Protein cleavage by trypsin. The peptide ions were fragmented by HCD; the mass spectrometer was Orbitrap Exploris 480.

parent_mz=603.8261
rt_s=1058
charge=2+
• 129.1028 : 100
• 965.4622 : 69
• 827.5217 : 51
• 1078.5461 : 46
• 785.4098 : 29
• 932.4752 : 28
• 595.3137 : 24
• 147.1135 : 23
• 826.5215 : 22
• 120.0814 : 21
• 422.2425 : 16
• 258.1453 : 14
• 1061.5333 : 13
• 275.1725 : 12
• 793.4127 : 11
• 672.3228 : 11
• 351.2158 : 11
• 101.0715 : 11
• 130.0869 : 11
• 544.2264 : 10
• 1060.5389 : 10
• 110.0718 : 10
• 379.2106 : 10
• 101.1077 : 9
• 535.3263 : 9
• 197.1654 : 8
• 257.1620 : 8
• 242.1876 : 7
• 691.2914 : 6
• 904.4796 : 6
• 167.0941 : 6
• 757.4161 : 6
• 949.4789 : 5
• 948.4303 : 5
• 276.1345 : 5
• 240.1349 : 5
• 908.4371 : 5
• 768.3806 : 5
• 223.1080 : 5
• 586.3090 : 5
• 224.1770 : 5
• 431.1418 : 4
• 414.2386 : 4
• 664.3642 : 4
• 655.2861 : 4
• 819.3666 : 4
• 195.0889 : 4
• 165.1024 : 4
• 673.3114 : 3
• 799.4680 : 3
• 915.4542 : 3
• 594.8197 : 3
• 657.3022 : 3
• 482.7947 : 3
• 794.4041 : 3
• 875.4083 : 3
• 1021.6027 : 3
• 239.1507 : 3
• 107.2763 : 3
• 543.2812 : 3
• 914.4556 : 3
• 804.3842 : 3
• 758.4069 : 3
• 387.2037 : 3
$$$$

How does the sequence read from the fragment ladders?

Since the precursor at m/z 603.8261 has charge 2+, its neutral mass is 1205.638 Da.

y series, C-terminal residue first, counted from water plus a proton (19.018):
y1 147.1135: +128.0957 = K
y2 275.1725: +128.0590 = Q
y3 422.2425: +147.0700 = F
y4 535.3263: +113.0838 = L/I
y5 664.3642: +129.0379 = E
y6 793.4127: +129.0485 = E
y7 908.4371: +115.0244 = D
y8 965.4622: +57.0251 = G
y9 1078.5461: +113.0839 = L/I
Subtracting the last y ion from MH+: 128.10 = K

b ladder as read from the N-terminus, with a proton (1.007) as the base:
b2 242.1876: +241.1803 = possibly K + L/I
b4 414.2386: +172.0510 = possibly D + G
b5 543.2812: +129.0426 = E
b6 672.3228: +129.0416 = E
b7 785.4098: +113.0870 = L/I
b8 932.4752: +147.0654 = F
b9 1060.5389: +128.0637 = Q
End of the b ladder to MH+ - H2O: 128.10 = K

matched_peptide = KLGDEELFQK; calculated_mass = 1205.629 Da. These steps cannot tell L from I.

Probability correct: 99%
Explained peaks: 147.1135 -> y1 +K, 275.1725 -> y2 +Q, 422.2425 -> y3 +F, 535.3263 -> y4 +L, 664.3642 -> y5 +E, 793.4127 -> y6 +E, 908.4371 -> y7 +D, 965.4622 -> y8 +G, 1078.5461 -> y9 +L, 242.1876 -> b2 +KL, 414.2386 -> b4 +GD, 543.2812 -> b5 +E, 672.3228 -> b6 +E, 785.4098 -> b7 +L, 932.4752 -> b8 +F, 1060.5389 -> b9 +Q, 129.1028 -> y1-H2O, 130.0869 -> y1-NH3, 257.1620 -> y2-H2O, 258.1453 -> y2-NH3, 948.4303 -> y8-NH3, 224.1770 -> b2-H2O, 768.3806 -> b7-NH3, 915.4542 -> b8-NH3, 101.1077 -> a1, 757.4161 -> a7, 904.4796 -> a8, 594.8197 -> precursor-H2O++, 595.3137 -> precursor-NH3++, 276.1345 -> internal FQ, 431.1418 -> internal GDEE, 101.0715 -> immonium Q, 120.0814 -> immonium F, 1061.5333 -> b9 13C